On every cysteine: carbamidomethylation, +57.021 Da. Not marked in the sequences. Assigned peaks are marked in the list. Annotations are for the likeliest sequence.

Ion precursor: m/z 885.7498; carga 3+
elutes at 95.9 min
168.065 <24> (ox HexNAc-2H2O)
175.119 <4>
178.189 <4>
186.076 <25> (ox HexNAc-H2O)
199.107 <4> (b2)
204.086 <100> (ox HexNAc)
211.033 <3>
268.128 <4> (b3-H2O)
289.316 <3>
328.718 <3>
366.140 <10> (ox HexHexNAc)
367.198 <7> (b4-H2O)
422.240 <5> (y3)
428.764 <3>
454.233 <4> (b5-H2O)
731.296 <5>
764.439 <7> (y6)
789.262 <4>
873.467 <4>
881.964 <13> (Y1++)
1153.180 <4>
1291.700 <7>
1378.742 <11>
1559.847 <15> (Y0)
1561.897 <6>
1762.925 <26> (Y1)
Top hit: TPSVSPN(+1095.40)ITQLFQK
How sure: probable, 90%
Theoretical neutral mass: 2654.2321 Da | Bonds covered: 3 of 13 | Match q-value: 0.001 | From protein: Retinal-specific phospholipid-transporting ATPase ABCA4 (ABCA4, P78363) | Position in protein: 1463-1476 | Organism: Homo sapiens | Neutral mass: 2654.228 Da

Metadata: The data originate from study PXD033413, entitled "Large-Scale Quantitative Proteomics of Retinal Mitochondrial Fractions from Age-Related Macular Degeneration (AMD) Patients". The sample is from Homo sapiens. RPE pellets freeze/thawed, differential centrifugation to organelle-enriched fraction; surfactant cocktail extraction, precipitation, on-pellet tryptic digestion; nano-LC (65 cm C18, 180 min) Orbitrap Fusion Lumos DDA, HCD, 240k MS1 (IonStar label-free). Sample details: material: retinal pigment epithelium, organelle-enriched fraction; clinical group: early AMD (Minnesota Grading System stage 2). Digestion protease: trypsin. What were the spectra measured on? Orbitrap Fusion Lumos.